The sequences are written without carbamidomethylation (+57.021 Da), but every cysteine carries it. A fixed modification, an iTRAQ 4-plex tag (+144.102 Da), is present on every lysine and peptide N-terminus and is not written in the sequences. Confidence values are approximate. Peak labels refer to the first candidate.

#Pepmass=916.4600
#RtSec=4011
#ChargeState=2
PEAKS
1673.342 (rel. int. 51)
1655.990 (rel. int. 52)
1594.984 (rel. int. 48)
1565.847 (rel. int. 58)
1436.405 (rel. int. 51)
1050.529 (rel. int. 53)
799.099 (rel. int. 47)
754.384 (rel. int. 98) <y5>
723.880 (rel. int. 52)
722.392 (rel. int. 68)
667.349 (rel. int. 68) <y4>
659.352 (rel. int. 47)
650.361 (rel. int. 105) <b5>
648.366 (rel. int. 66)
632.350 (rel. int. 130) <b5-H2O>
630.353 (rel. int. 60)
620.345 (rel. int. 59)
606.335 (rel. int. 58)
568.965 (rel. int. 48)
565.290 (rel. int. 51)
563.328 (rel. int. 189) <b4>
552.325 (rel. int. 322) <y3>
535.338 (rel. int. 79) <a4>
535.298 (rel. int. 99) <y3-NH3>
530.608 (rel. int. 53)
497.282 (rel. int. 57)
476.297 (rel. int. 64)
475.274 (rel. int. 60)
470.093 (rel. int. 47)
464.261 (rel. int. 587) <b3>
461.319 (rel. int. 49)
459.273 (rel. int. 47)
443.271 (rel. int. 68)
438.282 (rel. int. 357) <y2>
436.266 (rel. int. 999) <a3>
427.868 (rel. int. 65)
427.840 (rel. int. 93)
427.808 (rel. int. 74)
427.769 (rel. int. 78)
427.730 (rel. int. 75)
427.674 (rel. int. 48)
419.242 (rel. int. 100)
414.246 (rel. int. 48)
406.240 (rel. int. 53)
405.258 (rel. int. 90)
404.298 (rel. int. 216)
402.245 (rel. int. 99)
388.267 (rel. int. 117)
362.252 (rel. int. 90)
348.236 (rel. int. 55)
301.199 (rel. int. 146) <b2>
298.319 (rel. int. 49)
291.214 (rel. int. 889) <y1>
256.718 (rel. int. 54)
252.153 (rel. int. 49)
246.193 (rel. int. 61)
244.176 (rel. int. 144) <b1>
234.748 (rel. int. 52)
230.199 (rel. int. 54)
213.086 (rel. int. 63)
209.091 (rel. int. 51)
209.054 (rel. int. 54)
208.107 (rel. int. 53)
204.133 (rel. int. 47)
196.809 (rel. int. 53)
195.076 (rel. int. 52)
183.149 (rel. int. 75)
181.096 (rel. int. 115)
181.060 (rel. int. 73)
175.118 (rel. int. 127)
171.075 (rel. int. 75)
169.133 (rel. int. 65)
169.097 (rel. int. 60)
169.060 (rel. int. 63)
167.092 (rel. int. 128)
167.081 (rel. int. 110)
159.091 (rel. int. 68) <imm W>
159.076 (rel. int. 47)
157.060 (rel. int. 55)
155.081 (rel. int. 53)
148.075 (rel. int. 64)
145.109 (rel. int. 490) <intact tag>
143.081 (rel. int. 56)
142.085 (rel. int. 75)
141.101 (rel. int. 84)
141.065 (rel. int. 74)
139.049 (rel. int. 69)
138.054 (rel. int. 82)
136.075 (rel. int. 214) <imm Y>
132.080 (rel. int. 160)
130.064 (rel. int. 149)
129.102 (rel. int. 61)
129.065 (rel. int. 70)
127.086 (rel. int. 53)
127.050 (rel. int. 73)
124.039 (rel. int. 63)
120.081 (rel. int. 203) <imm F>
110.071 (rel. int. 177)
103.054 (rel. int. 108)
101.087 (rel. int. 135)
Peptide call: VGYVSGWGQSDNFK
Confidence: near certain, 99%
Also possible: none found
PTMs: only the fixed ones
Calculated mass: 1830.9144 Da
Precursor error: -4.9 ppm
From protein: Haptoglobin-related protein (HPR, P00739)
Species: Homo sapiens
Observed mass: 1830.905 Da
Order taken from the database: G6-Q9

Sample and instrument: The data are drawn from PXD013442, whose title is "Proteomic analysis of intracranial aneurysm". Sample source (organism): Homo sapiens. The sample: material: brain vessel tissue; groups in itraq mix: control and three intracranial aneurysm subgroups (pooled). Protein digestion was performed with trypsin. The fragmentation method was HCD, and the measurements were made on LTQ Orbitrap.